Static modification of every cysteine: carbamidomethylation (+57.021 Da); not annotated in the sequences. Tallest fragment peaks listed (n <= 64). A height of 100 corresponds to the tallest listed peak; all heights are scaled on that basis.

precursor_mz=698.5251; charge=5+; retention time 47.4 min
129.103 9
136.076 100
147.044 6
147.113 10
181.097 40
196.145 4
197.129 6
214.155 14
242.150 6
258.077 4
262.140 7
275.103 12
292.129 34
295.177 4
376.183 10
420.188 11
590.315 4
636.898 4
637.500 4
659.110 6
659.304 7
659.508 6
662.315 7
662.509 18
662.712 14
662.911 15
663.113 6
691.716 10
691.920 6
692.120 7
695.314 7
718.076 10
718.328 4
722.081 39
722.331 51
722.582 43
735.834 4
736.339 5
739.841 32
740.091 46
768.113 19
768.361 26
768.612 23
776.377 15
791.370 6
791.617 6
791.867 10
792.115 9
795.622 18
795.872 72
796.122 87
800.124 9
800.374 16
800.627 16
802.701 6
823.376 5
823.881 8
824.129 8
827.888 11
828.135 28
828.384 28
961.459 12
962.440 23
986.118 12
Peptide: YQQIAPHMTRQFQSRCPTCHGQGETINDK [fairly confident]
Modified residues: only the fixed ones
Calculated mass: 3487.5932 Da
Precursor mass error: -1.2 ppm
Matched intensity: 24%
Bond coverage: 10 of 28
Neutral mass: 3487.589 Da
Residues whose order the peaks leave open: Y1-Q2, P6-H20, G21-Q22, G23-E24, T25-I26
Fragment ions:
129.103  y_1-18
136.076  imm Y
147.113  y_1
262.140  y_2
275.103  b_2-17
292.129  b_2
376.183  y_3
420.188  b_3
590.315  y_5
776.377  y_7
961.459  y_9
962.440  y_24^3+
986.118  y_25^3+

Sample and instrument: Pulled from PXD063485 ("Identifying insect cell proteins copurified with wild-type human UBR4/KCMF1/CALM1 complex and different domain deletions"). organism=Trichoplusia ni. Conditions of this sample: strain: High Five cells; material: purified recombinant human UBR4/KCMF1/CALM1 complex with copurified insect proteins; extract: HisTrap affinity and size-exclusion purification. Proteins were subjected to digestion with Asp-N. Setup: Orbitrap Exploris 480, HCD.